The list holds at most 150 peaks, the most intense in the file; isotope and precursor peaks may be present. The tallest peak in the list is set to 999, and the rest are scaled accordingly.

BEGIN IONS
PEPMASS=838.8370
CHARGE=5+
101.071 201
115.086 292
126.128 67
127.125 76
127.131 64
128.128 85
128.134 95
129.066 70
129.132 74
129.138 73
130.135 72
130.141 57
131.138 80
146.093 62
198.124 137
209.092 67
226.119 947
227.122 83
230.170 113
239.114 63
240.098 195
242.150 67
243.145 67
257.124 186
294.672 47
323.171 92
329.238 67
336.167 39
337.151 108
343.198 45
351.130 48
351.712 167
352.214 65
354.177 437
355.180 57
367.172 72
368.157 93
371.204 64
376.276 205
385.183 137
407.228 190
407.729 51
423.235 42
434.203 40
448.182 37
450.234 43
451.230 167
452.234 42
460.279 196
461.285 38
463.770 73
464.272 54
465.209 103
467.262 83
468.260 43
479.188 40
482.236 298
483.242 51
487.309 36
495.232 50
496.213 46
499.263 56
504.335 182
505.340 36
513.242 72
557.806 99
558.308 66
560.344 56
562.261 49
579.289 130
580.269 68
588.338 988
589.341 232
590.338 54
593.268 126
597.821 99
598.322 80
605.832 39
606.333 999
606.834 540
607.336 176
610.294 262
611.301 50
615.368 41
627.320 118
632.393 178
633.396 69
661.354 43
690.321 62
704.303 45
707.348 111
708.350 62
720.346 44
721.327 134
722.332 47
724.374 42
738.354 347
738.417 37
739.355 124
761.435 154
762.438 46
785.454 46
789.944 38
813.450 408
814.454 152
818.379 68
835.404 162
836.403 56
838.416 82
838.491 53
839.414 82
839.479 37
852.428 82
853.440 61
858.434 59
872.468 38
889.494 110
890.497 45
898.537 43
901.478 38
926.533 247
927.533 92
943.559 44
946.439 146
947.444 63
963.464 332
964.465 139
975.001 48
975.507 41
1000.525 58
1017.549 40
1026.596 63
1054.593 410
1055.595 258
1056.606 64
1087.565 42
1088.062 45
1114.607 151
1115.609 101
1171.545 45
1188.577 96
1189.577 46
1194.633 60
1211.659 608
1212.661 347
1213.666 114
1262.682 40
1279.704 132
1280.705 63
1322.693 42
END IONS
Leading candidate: [TMT6plex]-VMQPQLQPQPQQQQQPQPQQQQQPPQQEQQK[TMT6plex] (0.99)
Modified residues: a TMT 6/10/11-plex tag on the N-terminus and a TMT 6/10/11-plex tag on K31
Formula: C173[13C]8H291N53[15N]2O57S
Precursor error: -0.2 ppm
Cleavages seen: 17 of 30
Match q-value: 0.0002
Taxon: Rattus norvegicus
Explained peaks:
376.276: y1
504.335: y2
632.393: y3
761.435: y4
889.494: y5
1017.549: y6
1114.607: y7
557.806: y7++
1211.659: y8
606.333: y8++
975.001: y14++
1087.565: y16++
329.238: b1
460.279: b2
588.338: b3
813.450: b5
926.533: b6
1054.593: b7
1279.704: b9
487.309: y2-NH3
615.368: y3-NH3
872.468: y5-NH3
1000.525: y6-NH3
1194.633: y8-NH3
597.821: y8-NH3++
1322.693: y9-NH3
661.354: y9-H2O++
1262.682: b9-NH3
560.344: a3
785.454: a5
898.537: a6
1026.596: a7
198.124: internal QP-CO
226.119: internal QP
242.150: internal QL
257.124: internal QQ
323.171: internal PQP
354.177: internal QPQ
385.183: internal QQQ
451.230: internal QPQP
467.262: internal QPQL
482.236: internal QPQQ
513.242: internal QQQQ
579.289: internal PQPQQ
580.269: internal PPQQE
610.294: internal PQQQQ
707.348: internal PQPQQQ
738.354: internal PQQQQQ
101.071: imm. Q
230.170: tag ion
126.128: reporter ion
127.125: reporter ion
127.131: reporter ion
128.128: reporter ion
128.134: reporter ion
129.132: reporter ion
129.138: reporter ion
130.135: reporter ion
130.141: reporter ion
131.138: reporter ion
227.122: internal QP isotope
355.180: internal QPQ isotope
452.234: internal QPQP isotope
461.285: b2 isotope
483.242: internal QPQQ isotope
505.340: y2 isotope
558.308: y7++ isotope
589.341: b3 isotope
598.322: y8-NH3++ isotope
606.834: y8++ isotope
607.336: y8++ 2nd isotope
611.301: internal PQQQQ isotope
633.396: y3 isotope
708.350: internal PQPQQQ isotope
739.355: internal PQQQQQ isotope
762.438: y4 isotope
814.454: b5 isotope
890.497: y5 isotope
927.533: b6 isotope
975.507: y14++ isotope
1055.595: b7 isotope
1056.606: b7 2nd isotope
1088.062: y16++ isotope
1115.609: y7 isotope
1212.661: y8 isotope
1213.666: y8 2nd isotope
1280.705: b9 isotope

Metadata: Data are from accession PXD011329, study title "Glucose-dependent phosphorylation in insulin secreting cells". Sample species: Rattus norvegicus. RIPA lysis, TCEP reduction, iodoacetamide alkylation, methanol/chloroform precipitation, trypsin/LysC digestion, TMT10plex labelling and pooling, TiO2 phosphopeptide enrichment; nano RP-LC MS/MS on an LTQ Orbitrap Elite with C18 PepMap columns. Sample details: strain: INS-1E; material: cell lysate; medium: Krebs-Ringer bicarbonate HEPES buffer; extract: TiO2 phosphopeptide-enriched; multiplexed conditions: high glucose 16.7 mM and low glucose 2.5 mM at 5, 30 and 60 min. Protein digestion was performed with trypsin. Measurements were performed with LTQ Orbitrap Elite as the instrument.